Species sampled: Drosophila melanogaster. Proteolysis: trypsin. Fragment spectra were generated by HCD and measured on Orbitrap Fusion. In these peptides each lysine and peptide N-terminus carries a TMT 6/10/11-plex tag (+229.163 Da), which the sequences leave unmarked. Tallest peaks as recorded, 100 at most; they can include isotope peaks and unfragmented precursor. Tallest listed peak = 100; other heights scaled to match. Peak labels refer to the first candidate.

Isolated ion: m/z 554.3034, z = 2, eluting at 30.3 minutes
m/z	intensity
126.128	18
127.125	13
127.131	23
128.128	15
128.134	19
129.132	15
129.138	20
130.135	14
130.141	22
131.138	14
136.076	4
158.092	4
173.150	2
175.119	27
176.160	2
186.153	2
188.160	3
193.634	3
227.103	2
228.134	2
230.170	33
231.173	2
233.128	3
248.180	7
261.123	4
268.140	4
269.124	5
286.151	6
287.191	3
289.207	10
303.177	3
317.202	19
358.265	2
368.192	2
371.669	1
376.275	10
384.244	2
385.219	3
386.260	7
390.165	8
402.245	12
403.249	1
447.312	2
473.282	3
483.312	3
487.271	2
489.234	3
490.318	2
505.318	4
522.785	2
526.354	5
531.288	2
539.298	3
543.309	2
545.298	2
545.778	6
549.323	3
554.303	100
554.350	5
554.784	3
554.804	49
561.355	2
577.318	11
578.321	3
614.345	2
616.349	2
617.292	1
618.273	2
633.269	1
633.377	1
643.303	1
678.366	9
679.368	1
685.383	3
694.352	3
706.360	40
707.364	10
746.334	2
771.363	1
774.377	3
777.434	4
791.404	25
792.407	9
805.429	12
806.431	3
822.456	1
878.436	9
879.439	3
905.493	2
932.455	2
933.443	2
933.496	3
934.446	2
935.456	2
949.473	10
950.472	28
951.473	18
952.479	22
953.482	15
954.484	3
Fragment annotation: reporter = 126.128, reporter = 127.125, reporter = 127.131, reporter = 128.128, reporter = 128.134, reporter = 129.132, reporter = 129.138, reporter = 130.135, reporter = 130.141, reporter = 131.138, Y immonium = 136.076, y1-NH3 = 158.092, y1 = 175.119, int. VQ = 228.134, intact tag = 230.170, intact tag isotope = 231.173, int. PY-CO = 233.128, int. PY = 261.123, y2-NH3 = 286.151, a1 = 289.207, y2 = 303.177, b1 = 317.202, y3-NH3 = 385.219, a2 = 386.260, int. PYE = 390.165, y3 = 402.245, y3 isotope = 403.249, int. PYEV = 489.234, y4 = 531.288, p-H2O++ = 545.298, a3 = 549.323, p++ = 554.303, p++ isotope = 554.804, b3 = 577.318, b3 isotope = 578.321, int. PYEVQ = 617.292, a4 = 678.366, a4 isotope = 679.368, y5 = 694.352, b4 = 706.360, b4 isotope = 707.364, y6-NH3 = 774.377, a5 = 777.434, y6 = 791.404, y6 isotope = 792.407, b5 = 805.429, b5 isotope = 806.431, a6 = 905.493, b6 = 933.496
Possible identities:
1. SPYEVQR: 99%
Molecular formula: C46[13C]4H79N12[15N]O15
Calculated mass: 1106.5923 Da
Mass error: -0.1 ppm
Matched intensity: 73%
Backbone bonds with an ion: 6 of 6
Protein match: ATP-dependent RNA helicase p62 (Rm62, P19109)
Location: 257-263
Observed mass: 1106.592 Da